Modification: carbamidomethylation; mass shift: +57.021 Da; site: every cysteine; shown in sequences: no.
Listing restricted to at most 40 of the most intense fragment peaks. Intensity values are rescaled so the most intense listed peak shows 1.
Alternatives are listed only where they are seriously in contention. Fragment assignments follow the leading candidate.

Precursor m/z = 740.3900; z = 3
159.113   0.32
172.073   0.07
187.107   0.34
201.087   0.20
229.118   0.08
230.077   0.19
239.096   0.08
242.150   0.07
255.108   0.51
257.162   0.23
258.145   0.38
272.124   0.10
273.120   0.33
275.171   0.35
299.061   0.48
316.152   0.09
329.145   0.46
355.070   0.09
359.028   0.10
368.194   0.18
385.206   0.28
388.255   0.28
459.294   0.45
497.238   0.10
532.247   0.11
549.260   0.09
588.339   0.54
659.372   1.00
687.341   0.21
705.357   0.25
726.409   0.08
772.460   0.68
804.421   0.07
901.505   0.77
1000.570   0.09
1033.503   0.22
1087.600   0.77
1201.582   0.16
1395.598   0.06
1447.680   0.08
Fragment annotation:
- 275.171: y2 +QK
- 388.255: y3 +I
- 459.294: y4 +A
- 588.339: y5 +E
- 659.372: y6 +A
- 772.460: y7 +L
- 901.505: y8 +E
- 1000.570: y9 +V
- 1087.600: y10 +S
- 172.073: b2 +NG
- 273.120: b3 +T
- 549.260: b5 +LY
- 705.357: b7 +GV
- 804.421: b8 +V
- 1033.503: b10 +ND
- 257.162: y2-H2O
- 258.145: y2-NH3
- 255.108: b3-H2O
- 368.194: b4-H2O
- 532.247: b5-NH3
- 687.341: b7-H2O
- 1201.582: b12-H2O
- 159.113: int(VS-CO)
- 187.107: int(VS)
- 201.087: int(AE)
- 229.118: int(VE)
- 230.077: int(ND)
- 242.150: int(IQ)
- 272.124: int(AEA)
- 316.152: int(SVE)
- 329.145: int(VND)
- 385.206: int(LAEA)
Best match: NGTLYGVVNDVSVELAEAIQK
Conf.: confident
Bonds covered: 15 of 20
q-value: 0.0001
From protein: Glutamate-1-semialdehyde 2,1-aminomutase (hemL1, A0A060HG29)
Position in protein: 93-113
Taxon: Nitrososphaera viennensis

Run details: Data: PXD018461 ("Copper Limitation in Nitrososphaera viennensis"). Material from Nitrososphaera viennensis EN76 was analysed. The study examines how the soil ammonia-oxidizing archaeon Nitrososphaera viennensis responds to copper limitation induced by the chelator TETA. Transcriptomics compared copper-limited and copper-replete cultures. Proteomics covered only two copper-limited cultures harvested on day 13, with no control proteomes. The sample: strain: EN76; material: cells; treatment: copper limitation (TETA chelator); time: 13 days; extract: TRIzol protein extract. Protease used: trypsin. The instrument used was Q Exactive Plus. Peaks come from MaxQuant's processed lists, in which most multiply charged fragments are given as 1+.